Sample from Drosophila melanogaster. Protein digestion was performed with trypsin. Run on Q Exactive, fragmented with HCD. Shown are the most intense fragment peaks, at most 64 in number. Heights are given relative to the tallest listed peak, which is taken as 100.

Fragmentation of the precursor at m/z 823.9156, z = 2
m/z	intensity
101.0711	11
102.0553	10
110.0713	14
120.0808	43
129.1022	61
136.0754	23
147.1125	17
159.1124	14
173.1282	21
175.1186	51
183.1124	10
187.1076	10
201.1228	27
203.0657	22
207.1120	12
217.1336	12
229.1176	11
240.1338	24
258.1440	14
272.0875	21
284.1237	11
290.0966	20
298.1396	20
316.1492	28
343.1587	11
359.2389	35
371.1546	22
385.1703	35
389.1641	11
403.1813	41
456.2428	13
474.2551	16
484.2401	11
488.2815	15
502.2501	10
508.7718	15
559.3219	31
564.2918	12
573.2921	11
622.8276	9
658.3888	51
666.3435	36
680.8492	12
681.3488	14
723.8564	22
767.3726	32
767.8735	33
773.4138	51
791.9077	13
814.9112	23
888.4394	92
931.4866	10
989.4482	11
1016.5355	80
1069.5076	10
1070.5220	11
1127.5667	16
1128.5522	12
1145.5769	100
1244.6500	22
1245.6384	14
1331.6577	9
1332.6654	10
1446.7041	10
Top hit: LSDSVEKDDVAEALR (prob. 99%)
Intensity explained: 76%
Bond coverage: 13 of 14
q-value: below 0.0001
Protein: DNA replication licensing factor Mcm7 (Mcm7, Q9XYU0)
Species: Drosophila melanogaster
Precursor neutral mass: 1645.817 Da
Stretches of unproven order: A13-L14
Interpreted peaks: 175.1186 y1, 359.2389 y3, 488.2815 y4, 559.3219 y5, 658.3888 y6, 773.4138 y7, 888.4394 y8, 1016.5355 y9, 508.7718 y9++, 1145.5769 y10, 573.2921 y10++, 1244.6500 y11, 622.8276 y11++, 666.3435 y12++, 1446.7041 y13, 723.8564 y13++, 767.3726 y14++, 201.1228 b2, 316.1492 b3, 403.1813 b4, 502.2501 b5, 989.4482 b9, 1127.5667 y10-H2O, 1128.5522 y10-NH3, 564.2918 y10-H2O++, 183.1124 b2-H2O, 298.1396 b3-H2O, 385.1703 b4-H2O, 484.2401 b5-H2O, 173.1282 a2, 474.2551 a5, 814.9112 prec-H2O++, 159.1124 SV-CO internal, 187.1076 SV internal, 203.0657 SD internal, 229.1176 VE internal, 240.1338 EK-H2O internal, 258.1440 EK internal, 272.0875 SDS-H2O internal, 290.0966 SDS internal, 389.1641 SDSV internal, 102.0553 Imm-E, 767.8735 y14++ 13C